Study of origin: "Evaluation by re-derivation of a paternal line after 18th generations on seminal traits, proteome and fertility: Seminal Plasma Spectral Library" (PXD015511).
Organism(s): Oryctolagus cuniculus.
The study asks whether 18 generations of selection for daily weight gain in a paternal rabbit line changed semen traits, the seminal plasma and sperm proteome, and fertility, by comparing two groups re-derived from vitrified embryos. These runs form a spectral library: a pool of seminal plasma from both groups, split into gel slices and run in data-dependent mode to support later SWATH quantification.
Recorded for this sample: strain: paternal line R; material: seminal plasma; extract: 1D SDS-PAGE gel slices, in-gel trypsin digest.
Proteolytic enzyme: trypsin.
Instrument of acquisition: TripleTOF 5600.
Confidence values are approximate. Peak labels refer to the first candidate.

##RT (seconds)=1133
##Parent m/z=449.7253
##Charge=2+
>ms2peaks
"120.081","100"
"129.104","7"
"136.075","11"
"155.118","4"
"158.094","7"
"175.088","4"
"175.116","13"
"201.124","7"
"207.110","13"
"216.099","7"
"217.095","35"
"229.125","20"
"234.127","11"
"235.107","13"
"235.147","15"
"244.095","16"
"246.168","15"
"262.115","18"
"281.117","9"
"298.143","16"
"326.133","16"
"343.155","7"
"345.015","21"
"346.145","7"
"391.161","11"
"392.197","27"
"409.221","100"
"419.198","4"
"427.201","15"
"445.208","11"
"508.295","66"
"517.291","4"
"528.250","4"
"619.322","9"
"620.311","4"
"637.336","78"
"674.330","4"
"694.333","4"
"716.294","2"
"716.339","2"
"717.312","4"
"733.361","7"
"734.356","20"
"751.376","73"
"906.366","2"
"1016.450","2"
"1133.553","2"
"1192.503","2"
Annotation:
120.081 → imm. F
136.075 → imm. Y
158.094 → y1-NH3+
175.116 → y1+
216.099 → int(NE-CO)
234.127 → a2+
235.107 → int(YA)
244.095 → int(NE)
262.115 → b2+
391.161 → b3+
392.197 → y3-NH3+
409.221 → y3+
508.295 → y4+
619.322 → y5-H2O+
620.311 → y5-NH3+
637.336 → y5+
733.361 → y6-H2O+
734.356 → y6-NH3+
751.376 → y6+
Ranking:
1) FNEVYAR, probability 0.99
PTMs: none
Mass error: +1.8 ppm
Protein match: Ectonucleoside triphosphate diphosphohydrolase 3 (ENTPD3, G1SZ11)
Residues: 413-419
Taxon: Oryctolagus cuniculus
Neutral mass: 897.436 Da